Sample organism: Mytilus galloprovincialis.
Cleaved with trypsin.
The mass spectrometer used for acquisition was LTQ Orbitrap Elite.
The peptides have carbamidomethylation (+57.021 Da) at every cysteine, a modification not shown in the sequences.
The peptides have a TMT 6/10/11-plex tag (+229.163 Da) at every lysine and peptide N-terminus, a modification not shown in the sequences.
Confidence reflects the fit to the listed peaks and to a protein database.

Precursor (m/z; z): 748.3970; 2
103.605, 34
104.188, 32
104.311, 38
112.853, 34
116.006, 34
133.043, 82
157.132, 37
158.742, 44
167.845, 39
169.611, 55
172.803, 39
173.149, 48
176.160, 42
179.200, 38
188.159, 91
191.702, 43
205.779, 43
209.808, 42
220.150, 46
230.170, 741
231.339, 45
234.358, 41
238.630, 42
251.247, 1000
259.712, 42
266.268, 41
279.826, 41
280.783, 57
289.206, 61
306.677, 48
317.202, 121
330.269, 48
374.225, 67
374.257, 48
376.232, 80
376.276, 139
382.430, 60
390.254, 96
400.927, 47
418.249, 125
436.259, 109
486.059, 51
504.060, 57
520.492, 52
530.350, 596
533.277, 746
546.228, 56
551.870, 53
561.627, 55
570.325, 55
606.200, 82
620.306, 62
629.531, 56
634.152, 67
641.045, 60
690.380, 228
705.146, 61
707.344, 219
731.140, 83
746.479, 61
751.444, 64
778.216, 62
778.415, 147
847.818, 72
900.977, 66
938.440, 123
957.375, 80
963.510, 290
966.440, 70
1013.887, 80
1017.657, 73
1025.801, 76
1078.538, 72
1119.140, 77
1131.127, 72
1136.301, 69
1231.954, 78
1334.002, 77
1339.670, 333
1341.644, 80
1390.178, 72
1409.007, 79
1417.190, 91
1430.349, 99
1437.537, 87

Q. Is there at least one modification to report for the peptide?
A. Nope.

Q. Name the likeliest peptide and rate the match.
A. STDSSVCPGK (confidence 99%)

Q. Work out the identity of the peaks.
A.
  133.043 imm C(cam)
  230.170 intact tag
  289.206 a_1
  317.202 b_1
  376.276 y_1
  390.254 a_2
  418.249 b_2
  530.350 y_3
  533.277 b_3
  620.306 b_4
  690.380 y_4
  707.344 b_5
  938.440 a_7
  963.510 y_7
  966.440 b_7
  1078.538 y_8

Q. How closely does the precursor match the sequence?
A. Theoretical m/z 748.3950; mass error +2.7 ppm.

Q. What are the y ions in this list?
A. y1, y3, y4, y7 and y8.

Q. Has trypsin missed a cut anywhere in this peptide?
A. Missed sites: 0.

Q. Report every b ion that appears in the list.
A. b1, b2, b3, b4, b5 and b7.